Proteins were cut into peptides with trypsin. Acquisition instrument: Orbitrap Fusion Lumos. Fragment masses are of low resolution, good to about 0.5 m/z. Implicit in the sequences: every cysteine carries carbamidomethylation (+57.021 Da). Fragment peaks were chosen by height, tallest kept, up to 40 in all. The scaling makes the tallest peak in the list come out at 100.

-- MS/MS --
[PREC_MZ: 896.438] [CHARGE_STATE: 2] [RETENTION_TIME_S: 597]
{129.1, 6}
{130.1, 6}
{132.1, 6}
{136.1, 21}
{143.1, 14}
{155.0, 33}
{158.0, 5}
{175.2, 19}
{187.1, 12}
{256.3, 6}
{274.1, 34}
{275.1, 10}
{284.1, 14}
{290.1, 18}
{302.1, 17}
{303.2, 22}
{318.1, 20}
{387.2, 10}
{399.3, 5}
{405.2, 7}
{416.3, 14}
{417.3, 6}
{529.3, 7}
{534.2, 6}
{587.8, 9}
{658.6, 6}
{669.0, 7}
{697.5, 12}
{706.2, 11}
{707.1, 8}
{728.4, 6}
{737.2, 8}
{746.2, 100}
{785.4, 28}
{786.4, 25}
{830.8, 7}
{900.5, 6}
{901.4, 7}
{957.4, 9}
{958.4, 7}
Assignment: DWPGYSEGDQQLLKR [very strong]
Theoretical neutral mass: 1790.8588 Da
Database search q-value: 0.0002
Neutral mass: 1790.861 Da
Identified fragments: 746.2 [y13 2+], 274.1 [a2], 785.4 [y6], 303.2 [y2], 136.1 [imm(Y)], 175.2 [y1], 302.1 [b2], 416.3 [y3], 284.1 [b2-H2O], 697.5 [y12 2+], 706.2 [b6], 957.4 [y8], 587.8 [y10 2+], 529.3 [y4], 669.0 [y11 2+], 900.5 [y7], 158.0 [y1-NH3]